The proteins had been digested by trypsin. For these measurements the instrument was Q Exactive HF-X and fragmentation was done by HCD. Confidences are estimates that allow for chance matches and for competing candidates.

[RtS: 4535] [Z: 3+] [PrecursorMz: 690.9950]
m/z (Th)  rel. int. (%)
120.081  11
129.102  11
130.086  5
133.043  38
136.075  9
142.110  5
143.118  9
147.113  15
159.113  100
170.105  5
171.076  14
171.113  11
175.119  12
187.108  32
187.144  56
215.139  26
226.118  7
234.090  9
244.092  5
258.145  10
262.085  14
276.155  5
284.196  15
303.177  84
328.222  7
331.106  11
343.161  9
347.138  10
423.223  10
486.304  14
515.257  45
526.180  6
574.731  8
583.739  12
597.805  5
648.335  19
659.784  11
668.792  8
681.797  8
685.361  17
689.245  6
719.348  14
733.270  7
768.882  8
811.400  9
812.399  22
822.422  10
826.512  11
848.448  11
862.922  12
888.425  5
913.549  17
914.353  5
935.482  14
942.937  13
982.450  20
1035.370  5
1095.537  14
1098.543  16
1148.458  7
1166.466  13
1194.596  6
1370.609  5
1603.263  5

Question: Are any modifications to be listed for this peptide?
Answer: Yes. To report: carbamidomethylation on C3 and carbamidomethylation on C11.

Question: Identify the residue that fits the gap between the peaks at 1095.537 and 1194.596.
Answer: The spacing comes out at 99.059. That corresponds to valine (V), residue mass 99.068.

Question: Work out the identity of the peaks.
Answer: {"175.119": "y1", "303.177": "y2", "515.257": "y4", "685.361": "y6", "822.422": "y7", "982.450": "y8", "1095.537": "y9", "1194.596": "y10", "597.805": "y10++", "719.348": "y12++", "768.882": "y13++", "812.399": "y14++", "862.922": "y15++", "942.937": "y16++", "187.108": "b2", "347.138": "b3", "159.113": "a2", "143.118": "internal GI-CO", "171.113": "internal GI", "234.090": "internal C[+57.0215]T-CO", "244.092": "internal NE", "262.085": "internal C[+57.0215]T", "343.161": "internal VNE", "133.043": "imm. C(cam)"}

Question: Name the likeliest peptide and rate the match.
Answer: SVC[+57.0215]TSVNEVIC[+57.0215]HGIPDQR
Posterior probability: 99%

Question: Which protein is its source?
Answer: Methionine aminopeptidase (A0A0F7STT0), residues 194 to 211.

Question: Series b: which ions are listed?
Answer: b2 and b3.

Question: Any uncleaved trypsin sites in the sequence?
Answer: It has none.

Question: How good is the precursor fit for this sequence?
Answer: From the calculated m/z, 690.9947, an error of +0.4 ppm follows.